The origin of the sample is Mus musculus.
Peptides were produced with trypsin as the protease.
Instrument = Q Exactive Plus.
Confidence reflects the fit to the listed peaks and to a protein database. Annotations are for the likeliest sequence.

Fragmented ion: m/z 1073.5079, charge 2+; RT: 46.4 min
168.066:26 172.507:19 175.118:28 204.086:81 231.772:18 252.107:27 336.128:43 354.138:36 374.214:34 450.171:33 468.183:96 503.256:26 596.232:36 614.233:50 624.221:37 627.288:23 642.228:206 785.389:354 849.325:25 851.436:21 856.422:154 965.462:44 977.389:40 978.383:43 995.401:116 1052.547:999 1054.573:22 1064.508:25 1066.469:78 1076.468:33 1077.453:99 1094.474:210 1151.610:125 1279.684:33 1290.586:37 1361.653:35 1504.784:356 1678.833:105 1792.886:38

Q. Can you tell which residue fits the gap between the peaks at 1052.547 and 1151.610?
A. The two peaks differ by 99.063; this matches valine (V), residue mass 99.068.

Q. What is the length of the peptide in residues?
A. Residues: 19.

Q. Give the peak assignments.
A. 175.118 = y_1 +R; 374.214 = y_3 +AQ; 503.256 = y_4 +E; 785.389 = y_7 +PGQ; 856.422 = y_8 +A; 1052.547 = y_10 +PV; 1151.610 = y_11 +V; 1279.684 = y_12 +Q; 1504.784 = y_14 +PQ; 1678.833 = y_15 +C(+71.04); 1792.886 = y_16 +N; 965.462 = y_17²⁺ +H; 354.138 = b_3 +ESH; 468.183 = b_4 +N; 642.228 = b_5 +C(+71.04); 995.401 = b_8 +PQQ; 1094.474 = b_9 +V; 1290.586 = b_11 +PV; 336.128 = b_3-H2O; 450.171 = b_4-H2O; 624.221 = b_5-H2O; 849.325 = b_7-H2O; 977.389 = b_8-H2O; 978.383 = b_8-NH3; 1076.468 = b_9-H2O; 1077.453 = b_9-NH3; 614.233 = a_5; 1066.469 = a_9; 1064.508 = parent-H2O²⁺; 252.107 = HN internal

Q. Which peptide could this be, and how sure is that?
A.
- ESHNC(+71.04)PQQVPVAPGQEAQR (fairly high, 90%)

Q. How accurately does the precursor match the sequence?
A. m/z (calc) = 1073.5084; error = -0.4 ppm.

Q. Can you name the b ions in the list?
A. b3, b4, b5, b8, b9 and b11.

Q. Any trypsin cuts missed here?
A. It has none.